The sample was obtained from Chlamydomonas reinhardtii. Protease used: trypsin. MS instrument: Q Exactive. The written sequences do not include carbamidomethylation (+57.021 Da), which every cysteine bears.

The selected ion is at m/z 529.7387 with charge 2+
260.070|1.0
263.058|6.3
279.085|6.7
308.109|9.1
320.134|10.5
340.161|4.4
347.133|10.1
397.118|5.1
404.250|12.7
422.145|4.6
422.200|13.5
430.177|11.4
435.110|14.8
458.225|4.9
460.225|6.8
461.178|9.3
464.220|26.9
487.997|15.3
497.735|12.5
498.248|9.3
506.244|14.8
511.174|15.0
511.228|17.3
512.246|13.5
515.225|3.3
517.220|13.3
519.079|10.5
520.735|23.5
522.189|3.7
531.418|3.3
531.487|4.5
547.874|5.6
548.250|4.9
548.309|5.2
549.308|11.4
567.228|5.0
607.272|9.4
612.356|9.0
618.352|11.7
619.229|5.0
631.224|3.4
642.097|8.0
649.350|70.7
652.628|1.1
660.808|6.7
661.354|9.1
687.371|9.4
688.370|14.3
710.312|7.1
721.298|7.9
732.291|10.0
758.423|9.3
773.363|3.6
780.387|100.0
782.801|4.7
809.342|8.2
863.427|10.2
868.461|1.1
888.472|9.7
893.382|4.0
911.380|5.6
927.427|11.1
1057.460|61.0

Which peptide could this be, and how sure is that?
MM(ox)MTSGSAVK
Probability correct: 0.95
Also possible: n/a

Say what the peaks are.
780.387 → y8
649.350 → y7
464.220 → y9^2+
520.735 → precursor-H2O^2+
511.174 → b4
404.250 → y4
927.427 → y9
863.427 → y9-CH4SO
279.085 → b2
548.309 → y6

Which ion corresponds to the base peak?
The identity of the m/z 780.387 peak is y8: the last 8 residues (MTSGSAVK), charge 1+.

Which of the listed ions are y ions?
y4, y6, y7, y8 and y9.

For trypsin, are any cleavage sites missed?
No.